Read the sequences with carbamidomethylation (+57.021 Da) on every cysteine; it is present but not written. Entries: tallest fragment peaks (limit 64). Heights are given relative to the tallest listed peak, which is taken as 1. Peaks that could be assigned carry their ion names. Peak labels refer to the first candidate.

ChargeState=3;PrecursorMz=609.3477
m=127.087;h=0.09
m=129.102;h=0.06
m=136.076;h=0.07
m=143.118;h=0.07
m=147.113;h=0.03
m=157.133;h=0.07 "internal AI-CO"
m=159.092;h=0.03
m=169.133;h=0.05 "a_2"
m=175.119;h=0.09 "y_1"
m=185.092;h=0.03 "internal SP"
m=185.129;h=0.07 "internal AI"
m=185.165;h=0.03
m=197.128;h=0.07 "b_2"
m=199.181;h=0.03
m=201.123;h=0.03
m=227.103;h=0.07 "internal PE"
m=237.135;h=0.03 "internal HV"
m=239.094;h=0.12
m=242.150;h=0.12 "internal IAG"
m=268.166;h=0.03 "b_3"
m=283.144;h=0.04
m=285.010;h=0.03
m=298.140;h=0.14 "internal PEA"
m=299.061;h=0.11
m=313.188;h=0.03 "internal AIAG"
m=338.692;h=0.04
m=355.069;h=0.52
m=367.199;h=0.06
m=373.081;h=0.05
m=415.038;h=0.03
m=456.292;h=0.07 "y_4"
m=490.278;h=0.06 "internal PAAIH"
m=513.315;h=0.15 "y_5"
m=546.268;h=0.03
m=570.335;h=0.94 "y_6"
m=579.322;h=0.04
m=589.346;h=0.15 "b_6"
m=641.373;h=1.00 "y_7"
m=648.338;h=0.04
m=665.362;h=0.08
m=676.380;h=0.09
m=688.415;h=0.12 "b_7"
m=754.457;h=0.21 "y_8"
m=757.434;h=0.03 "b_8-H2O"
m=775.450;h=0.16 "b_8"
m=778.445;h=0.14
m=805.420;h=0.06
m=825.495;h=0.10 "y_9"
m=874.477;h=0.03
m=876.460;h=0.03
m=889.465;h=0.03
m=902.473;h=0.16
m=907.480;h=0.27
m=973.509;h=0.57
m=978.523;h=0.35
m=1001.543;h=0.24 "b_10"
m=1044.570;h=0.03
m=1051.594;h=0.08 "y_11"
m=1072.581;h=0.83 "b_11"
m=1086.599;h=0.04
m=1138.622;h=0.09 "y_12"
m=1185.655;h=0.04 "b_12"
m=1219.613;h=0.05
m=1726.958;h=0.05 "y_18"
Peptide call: VPAAIHVSPEAIAGGPLAR
Chance of being right: 99%
Could also be: none found
Formula: C82H136N24O23; Theoretical neutral mass: 1825.0210 Da; Precursor mass error: +0.1 ppm; Intensity explained: 60%; Bond coverage: 13 of 18; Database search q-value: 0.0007

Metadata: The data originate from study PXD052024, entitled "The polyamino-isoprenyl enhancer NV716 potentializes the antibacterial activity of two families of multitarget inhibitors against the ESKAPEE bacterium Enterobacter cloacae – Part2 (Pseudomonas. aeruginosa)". Origin (species): Pseudomonas aeruginosa BWHPSA046. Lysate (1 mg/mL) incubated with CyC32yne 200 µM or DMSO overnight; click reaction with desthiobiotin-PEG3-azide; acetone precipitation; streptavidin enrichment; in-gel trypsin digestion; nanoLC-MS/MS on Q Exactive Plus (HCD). Experimental condition: strain: PAO1; material: total cell lysate; extract: streptavidin enrichment of desthiobiotin-clicked proteins. Proteolysis: trypsin. Data were collected on Q Exactive Plus. Peaks come from MaxQuant's processed lists, in which most multiply charged fragments are given as 1+.